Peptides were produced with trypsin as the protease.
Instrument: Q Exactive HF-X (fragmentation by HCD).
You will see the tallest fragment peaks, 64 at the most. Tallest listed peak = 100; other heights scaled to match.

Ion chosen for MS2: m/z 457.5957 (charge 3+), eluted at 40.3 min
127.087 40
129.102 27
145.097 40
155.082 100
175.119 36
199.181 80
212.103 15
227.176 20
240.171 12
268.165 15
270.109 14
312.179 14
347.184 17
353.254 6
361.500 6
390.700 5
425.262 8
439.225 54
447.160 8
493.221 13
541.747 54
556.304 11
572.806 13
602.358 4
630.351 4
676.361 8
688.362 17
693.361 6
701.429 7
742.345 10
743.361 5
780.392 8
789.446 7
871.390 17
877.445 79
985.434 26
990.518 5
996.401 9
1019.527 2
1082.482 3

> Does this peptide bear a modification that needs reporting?
None.

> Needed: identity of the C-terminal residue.
Arginine, symbol R.

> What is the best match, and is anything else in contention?
ILGPIPSHMIHR
Confidence: secure, 99%

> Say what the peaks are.
internal GP-28 (127.09), internal GP (155.08), y1 (175.12), a2 (199.18), b2 (227.18), internal LGP (268.17), y2 (312.18), y5(2+) (347.18), y6(2+) (390.70), y3 (425.26), y7(2+) (439.23), y4 (556.30), y10(2+) (572.81), y5 (693.36), y6 (780.39), y7 (877.45)

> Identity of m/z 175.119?
The signal at m/z 175.119 is annotated y1: the last residue (R), charge 1+.

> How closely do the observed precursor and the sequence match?
The calculated m/z equals 457.5957; accordingly, the error equals 0.0 ppm.

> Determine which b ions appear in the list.
b2.

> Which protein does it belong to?
Dual specificity protein kinase CLK3 (Clk3, O35492), residues 389 to 400.